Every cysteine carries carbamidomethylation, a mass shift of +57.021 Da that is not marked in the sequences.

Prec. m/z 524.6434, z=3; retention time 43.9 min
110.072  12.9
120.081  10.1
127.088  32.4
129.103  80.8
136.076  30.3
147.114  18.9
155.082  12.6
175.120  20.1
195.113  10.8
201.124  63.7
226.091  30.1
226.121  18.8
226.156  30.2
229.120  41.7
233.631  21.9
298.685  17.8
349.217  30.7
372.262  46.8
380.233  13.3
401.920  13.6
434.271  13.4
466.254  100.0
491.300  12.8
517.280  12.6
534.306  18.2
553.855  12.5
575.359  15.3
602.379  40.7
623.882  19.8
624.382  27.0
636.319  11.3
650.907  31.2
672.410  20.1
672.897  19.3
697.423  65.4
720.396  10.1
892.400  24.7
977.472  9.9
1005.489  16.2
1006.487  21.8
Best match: VEPPPAK[Carbamyl]IPEVPKK
Chance of being right: 0.70
Runners-up: none in contention
Precursor neutral mass: 1570.908 Da
Labelled peaks: {"147.114": "y1", "372.262": "y3", "697.423": "y6", "349.217": "y6++", "575.359": "y10++", "623.882": "y11++", "672.410": "y12++", "229.120": "b2", "129.103": "y1-H2O", "201.124": "a2", "534.306": "int. PPPAK[Carbamyl]", "624.382": "y11++ 13C"}

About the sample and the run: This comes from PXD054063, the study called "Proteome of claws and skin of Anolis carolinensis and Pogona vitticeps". The study covers Anolis carolinensis and Pogona vitticeps. Sample conditions: material: back skin. Proteins were proteolysed with trypsin. The instrument was Orbitrap Exploris 480, and the fragmentation method was HCD.